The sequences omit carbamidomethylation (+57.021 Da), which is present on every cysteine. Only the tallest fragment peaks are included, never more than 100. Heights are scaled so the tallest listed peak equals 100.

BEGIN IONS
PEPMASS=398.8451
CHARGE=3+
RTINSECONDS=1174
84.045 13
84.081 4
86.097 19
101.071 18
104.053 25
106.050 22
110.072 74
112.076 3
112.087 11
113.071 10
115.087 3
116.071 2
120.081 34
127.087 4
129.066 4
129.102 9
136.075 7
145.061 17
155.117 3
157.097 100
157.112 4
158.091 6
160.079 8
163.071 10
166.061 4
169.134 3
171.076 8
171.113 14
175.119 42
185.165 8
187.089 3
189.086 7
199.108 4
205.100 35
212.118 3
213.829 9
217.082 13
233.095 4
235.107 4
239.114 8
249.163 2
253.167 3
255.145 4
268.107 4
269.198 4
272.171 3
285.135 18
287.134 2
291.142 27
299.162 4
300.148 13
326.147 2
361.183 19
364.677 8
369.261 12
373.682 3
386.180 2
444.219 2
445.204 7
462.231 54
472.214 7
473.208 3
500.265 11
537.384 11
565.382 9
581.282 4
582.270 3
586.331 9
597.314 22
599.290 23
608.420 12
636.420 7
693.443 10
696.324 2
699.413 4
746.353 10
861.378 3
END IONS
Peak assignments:
| m/z | ion |
|---|---|
| 175.12 | y1 +R |
| 361.18 | y3 +GE |
| 462.23 | y4 +T |
| 599.29 | y5 +H |
| 300.15 | y5++ |
| 746.35 | y6 +F |
| 373.68 | y6++ |
| 861.38 | y7 +D |
| 233.10 | b2 +TM |
| 158.09 | y1-NH3 |
| 287.13 | y2-NH3 |
| 444.22 | y4-H2O |
| 445.20 | y4-NH3 |
| 581.28 | y5-H2O |
| 291.14 | y5-H2O++ |
| 364.68 | y6-H2O++ |
| 473.21 | y8-NH3++ |
| 205.10 | a2 |
| 189.09 | internal TD-CO |
| 217.08 | internal TD |
| 239.11 | internal HT |
| 285.14 | internal FH |
| 386.18 | internal FHT |
| 84.05 | Imm-E-H2O |
| 104.05 | Imm-M |
| 110.07 | Imm-H |
| 112.09 | Imm-R-NH3 |
| 120.08 | Imm-F |
Top candidate: TMTDFHTGER [confident, 99%]
Modifications: none
Chemical formula: C49H75N15O18S
Theoretical neutral mass: 1193.5135 Da
Precursor mass error: -0.0 ppm
Explained intensity: 51%
Measured neutral mass: 1193.513 Da

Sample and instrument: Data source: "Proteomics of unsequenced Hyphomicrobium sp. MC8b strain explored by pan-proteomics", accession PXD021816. The sample was taken from Hyphomicrobium sp. MC8b. Recorded for this sample: strain: MC8b; material: cells; medium: mineral minimal medium; time: exponential phase; genome: PRJEB40967. Protease: trypsin. Mass spectrometer: Q Exactive HF.